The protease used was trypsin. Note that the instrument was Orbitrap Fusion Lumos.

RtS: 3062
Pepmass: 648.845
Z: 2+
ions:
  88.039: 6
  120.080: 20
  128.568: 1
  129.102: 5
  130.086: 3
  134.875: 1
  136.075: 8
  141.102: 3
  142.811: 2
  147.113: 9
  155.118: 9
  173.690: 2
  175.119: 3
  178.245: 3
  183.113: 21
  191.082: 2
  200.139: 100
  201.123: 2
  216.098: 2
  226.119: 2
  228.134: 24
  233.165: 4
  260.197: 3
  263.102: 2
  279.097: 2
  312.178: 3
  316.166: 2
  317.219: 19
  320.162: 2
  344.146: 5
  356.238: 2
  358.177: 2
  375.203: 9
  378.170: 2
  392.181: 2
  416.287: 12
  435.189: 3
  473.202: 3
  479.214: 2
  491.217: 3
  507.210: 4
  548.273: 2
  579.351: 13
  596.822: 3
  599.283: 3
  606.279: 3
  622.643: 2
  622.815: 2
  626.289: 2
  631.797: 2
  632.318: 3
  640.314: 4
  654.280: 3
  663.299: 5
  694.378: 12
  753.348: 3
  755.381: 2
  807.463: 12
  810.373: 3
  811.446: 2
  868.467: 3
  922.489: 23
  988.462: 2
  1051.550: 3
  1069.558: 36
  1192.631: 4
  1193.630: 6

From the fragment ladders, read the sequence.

Precursor m/z 648.845, charge 2+, neutral mass 1295.675 Da.

Reading the y ions from the C-terminus, with water plus a proton (19.018) as the start:
y1 147.113: +128.095 = K
y2 260.197: +113.084 = L/I
y3 317.219: +57.022 = G
y4 416.287: +99.068 = V
y5 579.351: +163.064 = Y
y6 694.378: +115.027 = D
y7 807.463: +113.085 = L/I
y8 922.489: +115.026 = D
y9 1069.558: +147.069 = F
Intact peptide (MH+) less the final y ion: 227.12 = a gap that may be A + R, or L/I + N, or Q + V (this step gives no order)

b fragments, read from the N-terminus, starting with one proton (1.007):
b2 228.134: +227.127 = a gap that may be A + R, or L/I + N, or Q + V (this step gives no order)
b3 375.203: +147.069 = F

Reading, N- to C-terminus: {227.127}FDLDYVGLK (unresolved stretches are given as masses). L = Leu or Ile.

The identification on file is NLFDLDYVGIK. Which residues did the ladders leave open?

The gap of 227.127 is NL, calculated 227.127.
Whole peptide: calculated 1295.676 Da, measured 1295.675.

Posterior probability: 0.99
Matched peaks: 200.139 -> a2, 1069.558 -> y9, 228.134 -> b2, 922.489 -> y8, 120.080 -> imm(F), 317.219 -> y3, 579.351 -> y5, 694.378 -> y6, 416.287 -> y4, 807.463 -> y7, 375.203 -> b3, 147.113 -> y1, 136.075 -> imm(Y), 88.039 -> imm(D), 344.146 -> int. DLD, 129.102 -> y1-H2O, 507.210 -> int. DLDY, 130.086 -> y1-NH3, 435.189 -> int. DYVG, 1051.550 -> y9-H2O, 260.197 -> y2, 491.217 -> int. FDLD, 473.202 -> b4-NH3, 263.102 -> int. FD, 279.097 -> int. DY, 320.162 -> int. YVG, 358.177 -> b3-NH3, 392.181 -> int. LDY